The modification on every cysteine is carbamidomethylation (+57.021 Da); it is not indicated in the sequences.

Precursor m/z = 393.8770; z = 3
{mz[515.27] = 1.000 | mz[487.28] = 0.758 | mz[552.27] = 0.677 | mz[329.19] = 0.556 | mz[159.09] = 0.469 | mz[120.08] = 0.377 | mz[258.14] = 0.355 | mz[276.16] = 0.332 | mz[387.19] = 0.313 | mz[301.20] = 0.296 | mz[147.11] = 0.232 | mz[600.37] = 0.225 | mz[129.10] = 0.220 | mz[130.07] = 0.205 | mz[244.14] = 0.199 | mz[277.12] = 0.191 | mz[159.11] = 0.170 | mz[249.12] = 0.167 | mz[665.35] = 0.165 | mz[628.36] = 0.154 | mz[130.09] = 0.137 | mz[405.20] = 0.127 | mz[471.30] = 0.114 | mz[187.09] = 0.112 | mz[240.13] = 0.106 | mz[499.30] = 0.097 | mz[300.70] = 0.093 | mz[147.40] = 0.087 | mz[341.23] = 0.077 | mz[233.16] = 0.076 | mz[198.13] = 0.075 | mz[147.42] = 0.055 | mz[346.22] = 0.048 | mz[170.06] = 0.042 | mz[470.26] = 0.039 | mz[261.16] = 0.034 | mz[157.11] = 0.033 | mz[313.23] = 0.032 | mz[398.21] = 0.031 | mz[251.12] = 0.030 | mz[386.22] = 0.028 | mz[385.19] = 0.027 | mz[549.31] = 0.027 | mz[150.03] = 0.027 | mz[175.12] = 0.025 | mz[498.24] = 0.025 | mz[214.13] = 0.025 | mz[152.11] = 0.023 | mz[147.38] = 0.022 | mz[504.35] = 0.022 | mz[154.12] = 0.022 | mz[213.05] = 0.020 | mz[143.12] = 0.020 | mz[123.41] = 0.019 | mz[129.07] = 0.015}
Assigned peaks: 120.08: F immonium, 129.10: y1-H2O, 130.09: y1-NH3, 147.11: y1, 159.09: W immonium, 233.16: internal LF-CO, 249.12: internal FE-CO, 258.14: y2-H2O, 261.16: internal LF, 276.16: y2, 277.12: internal FE, 301.20: a3, 329.19: b3, 387.19: y3-H2O, 405.20: y3, 487.28: a4, 498.24: b4-NH3, 515.27: b4, 552.27: y4, 628.36: b5, 665.35: y5
Sequences that fit:
1. RTAWLFEEK - 0.99
Calculated monoisotopic mass: 1178.6084 Da | Precursor error: +0.6 ppm | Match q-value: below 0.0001 | Residues whose order the peaks leave open: R1-A3

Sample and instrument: Species listed for the study: Spodoptera frugiperda and Trichoplusia ni. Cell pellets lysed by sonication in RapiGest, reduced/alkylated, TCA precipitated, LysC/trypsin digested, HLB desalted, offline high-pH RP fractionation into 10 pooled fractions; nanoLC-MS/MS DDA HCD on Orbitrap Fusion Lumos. Sample details: strain: High Five; material: cells; extract: tryptic peptides, high pH reversed-phase prefractionated; method: MaxQuant Andromeda peak list, HCD FTMS. Enzyme: trypsin. Fragment peaks have been charge-reduced to 1+ wherever their charge could be determined.